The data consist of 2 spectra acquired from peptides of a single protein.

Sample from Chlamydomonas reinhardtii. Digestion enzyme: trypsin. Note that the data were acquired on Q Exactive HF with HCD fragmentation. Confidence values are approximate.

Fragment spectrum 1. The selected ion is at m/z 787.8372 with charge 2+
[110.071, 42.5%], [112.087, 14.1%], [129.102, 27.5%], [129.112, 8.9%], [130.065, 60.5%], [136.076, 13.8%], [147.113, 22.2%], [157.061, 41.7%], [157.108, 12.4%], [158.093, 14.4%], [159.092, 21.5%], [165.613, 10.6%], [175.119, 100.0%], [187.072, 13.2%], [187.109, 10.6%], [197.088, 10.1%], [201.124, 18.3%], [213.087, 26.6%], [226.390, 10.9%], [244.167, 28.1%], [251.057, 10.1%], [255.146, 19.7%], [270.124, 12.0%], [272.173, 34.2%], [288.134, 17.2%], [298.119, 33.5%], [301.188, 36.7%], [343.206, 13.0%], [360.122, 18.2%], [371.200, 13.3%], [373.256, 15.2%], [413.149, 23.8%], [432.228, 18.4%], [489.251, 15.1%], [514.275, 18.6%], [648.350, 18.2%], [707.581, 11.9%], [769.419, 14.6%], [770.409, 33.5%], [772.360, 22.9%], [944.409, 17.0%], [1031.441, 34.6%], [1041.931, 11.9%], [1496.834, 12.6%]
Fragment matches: 175.119 (y1) | 272.173 (y2) | 343.206 (y3) | 514.275 (y5) | 772.360 (y7) | 944.409 (y9) | 1031.441 (y10) | 157.108 (y1-18) | 158.093 (y1-17) | 255.146 (y2-17) | 298.119 (b2-18) | 413.149 (b3-18) | 288.134 (a2) | 112.087 (R-17 immonium) | 129.112 (R immonium) | 159.092 (W immonium)
Best match: EWDLSGDEEGNAPR - firm, 99%

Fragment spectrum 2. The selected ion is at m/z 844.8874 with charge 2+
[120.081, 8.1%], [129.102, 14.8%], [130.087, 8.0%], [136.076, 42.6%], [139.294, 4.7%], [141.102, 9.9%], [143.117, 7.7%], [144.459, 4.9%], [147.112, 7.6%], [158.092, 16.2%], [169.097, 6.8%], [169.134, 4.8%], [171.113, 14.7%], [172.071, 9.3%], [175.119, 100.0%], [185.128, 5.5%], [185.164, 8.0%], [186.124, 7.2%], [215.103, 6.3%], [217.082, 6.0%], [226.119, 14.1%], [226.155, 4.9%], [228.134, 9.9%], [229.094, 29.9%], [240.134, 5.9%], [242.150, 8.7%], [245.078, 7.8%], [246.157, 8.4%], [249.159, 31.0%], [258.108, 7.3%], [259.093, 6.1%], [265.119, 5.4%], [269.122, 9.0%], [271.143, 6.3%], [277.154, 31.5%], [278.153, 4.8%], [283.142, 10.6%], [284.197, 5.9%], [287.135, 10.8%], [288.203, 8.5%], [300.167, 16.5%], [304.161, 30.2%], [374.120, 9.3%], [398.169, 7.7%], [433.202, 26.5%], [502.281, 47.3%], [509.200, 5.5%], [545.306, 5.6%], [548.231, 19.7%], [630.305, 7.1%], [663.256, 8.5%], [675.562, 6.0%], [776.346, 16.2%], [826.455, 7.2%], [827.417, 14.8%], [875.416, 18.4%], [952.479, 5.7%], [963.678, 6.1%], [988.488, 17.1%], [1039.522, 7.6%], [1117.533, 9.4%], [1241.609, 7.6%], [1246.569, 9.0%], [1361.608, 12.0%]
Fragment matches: 175.119 (y1) | 304.161 (y2) | 433.202 (y3) | 548.231 (y4) | 663.256 (y5) | 776.346 (y6) | 875.416 (y7) | 988.488 (y8) | 1117.533 (y9) | 1246.569 (y10) | 1361.608 (y11) | 229.094 (b3) | 158.092 (y1-17) | 287.135 (y2-17) | 374.120 (DEE internal)
Best match: GGNVDEELVIDDEER - firm, 99%

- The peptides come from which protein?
  MIR domain-containing protein (CHLRE_16g665450v5, A0A2K3CTW4).